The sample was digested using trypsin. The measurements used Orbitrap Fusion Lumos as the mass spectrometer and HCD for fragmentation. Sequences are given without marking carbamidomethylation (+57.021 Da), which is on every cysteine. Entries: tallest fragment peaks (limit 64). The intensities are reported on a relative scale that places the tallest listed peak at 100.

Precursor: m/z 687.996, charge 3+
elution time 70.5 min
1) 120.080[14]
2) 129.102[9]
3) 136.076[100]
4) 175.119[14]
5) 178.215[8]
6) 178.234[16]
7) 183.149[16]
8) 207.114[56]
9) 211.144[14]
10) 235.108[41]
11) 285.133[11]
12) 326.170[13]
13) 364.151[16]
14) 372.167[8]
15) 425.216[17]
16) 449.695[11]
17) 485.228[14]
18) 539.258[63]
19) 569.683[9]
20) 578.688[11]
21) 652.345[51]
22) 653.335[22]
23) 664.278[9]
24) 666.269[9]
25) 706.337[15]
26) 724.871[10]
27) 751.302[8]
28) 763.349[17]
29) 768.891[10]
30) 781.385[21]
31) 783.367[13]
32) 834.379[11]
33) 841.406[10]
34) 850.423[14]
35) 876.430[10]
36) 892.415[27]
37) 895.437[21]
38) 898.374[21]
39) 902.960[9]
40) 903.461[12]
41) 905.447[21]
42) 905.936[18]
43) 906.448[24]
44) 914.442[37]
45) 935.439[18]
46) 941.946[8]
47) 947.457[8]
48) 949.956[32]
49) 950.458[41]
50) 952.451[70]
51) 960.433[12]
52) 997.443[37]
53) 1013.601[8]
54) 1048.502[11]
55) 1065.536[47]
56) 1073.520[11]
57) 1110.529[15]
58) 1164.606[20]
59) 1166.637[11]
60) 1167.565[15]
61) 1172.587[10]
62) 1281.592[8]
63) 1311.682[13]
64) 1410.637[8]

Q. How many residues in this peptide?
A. Residues: 17.

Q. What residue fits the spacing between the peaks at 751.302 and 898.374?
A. gap=147.072; residue=phenylalanine (F); residue mass=147.068

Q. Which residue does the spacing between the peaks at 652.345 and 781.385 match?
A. A residue mass of 129.043, that of glutamate (E), matches the observed gap of 129.040.

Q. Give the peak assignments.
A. imm(Y) (136.08), y8 (952.45), y4 (539.26), a2 (207.11), y5 (652.35), y9 (1065.54), y16^2 isotope (950.46), b2 (235.11), b8 (997.44), y15^2 (914.44), y16^2 (949.96), y7 (895.44), b7 (898.37), y6 (781.39), y10 (1164.61), y15-NH3^2 (905.94), y3 (425.22), b3 (364.15), b9 (1110.53), imm(F) (120.08), y1 (175.12), y11 (1311.68), y9-NH3 (1048.50), int(HF) (285.13), b7^2 (449.70), y12^2 (724.87), y14-NH3^2 (841.41), b11 (1281.59), b6 (751.30), b12 (1410.64), int(SHF) (372.17)

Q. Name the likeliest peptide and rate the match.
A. YAEYSHFVLGNELNSYR, 99%

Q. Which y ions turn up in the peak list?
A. y1, y3, y4, y5, y6, y7, y8, y9, y10, y11, y12, y15 and y16.

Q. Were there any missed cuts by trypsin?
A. None were missed.

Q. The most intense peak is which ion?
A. The ion at m/z 136.076 is imm(Y), corresponding to the immonium ion of tyrosine.

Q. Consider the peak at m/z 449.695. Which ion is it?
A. That's b7^2 at m/z 449.695, in other words the first 7 residues (YAEYSHF), charge 2+.